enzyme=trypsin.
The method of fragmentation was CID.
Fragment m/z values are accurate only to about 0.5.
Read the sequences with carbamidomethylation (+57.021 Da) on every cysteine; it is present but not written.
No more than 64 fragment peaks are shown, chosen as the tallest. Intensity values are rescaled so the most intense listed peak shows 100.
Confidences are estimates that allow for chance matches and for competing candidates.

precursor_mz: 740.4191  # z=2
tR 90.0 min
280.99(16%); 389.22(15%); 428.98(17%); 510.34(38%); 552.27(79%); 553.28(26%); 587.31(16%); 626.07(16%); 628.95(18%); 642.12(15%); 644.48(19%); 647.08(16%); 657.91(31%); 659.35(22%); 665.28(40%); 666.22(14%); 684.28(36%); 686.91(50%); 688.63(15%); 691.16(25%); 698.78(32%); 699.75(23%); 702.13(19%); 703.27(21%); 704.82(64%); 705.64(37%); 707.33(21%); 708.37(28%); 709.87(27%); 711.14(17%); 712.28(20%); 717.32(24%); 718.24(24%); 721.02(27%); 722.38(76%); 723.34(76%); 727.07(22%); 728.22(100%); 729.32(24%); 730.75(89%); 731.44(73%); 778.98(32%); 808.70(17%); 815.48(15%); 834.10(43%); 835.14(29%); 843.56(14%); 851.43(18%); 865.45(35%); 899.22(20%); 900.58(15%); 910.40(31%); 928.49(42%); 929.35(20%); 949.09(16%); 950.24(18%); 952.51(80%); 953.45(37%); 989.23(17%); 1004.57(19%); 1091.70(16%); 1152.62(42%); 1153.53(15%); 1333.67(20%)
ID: DLVSISSILYEIK
ID confidence: 0.99
Mods: none
Share of listed intensity explained: 33%
Bond coverage: 7 of 12
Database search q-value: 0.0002
Measured neutral mass: 1478.824 Da
What each peak is: y3 +EIK at 389.22, y4 +Y at 552.27, y5 +L at 665.28, y7 +SI at 865.45, y8 +S at 952.51, y10 +SI at 1152.62, b8 at 815.48, b9 +L at 928.49, b10 +Y at 1091.70, b12 +EI at 1333.67, b5-H2O at 510.34, b7-H2O at 684.28, a6 at 587.31, precursor-H2O²⁺ at 731.44, y4 M+1 at 553.28, y5 M+1 at 666.22, b9 M+1 at 929.35, y8 M+1 at 953.45, y10 M+1 at 1153.53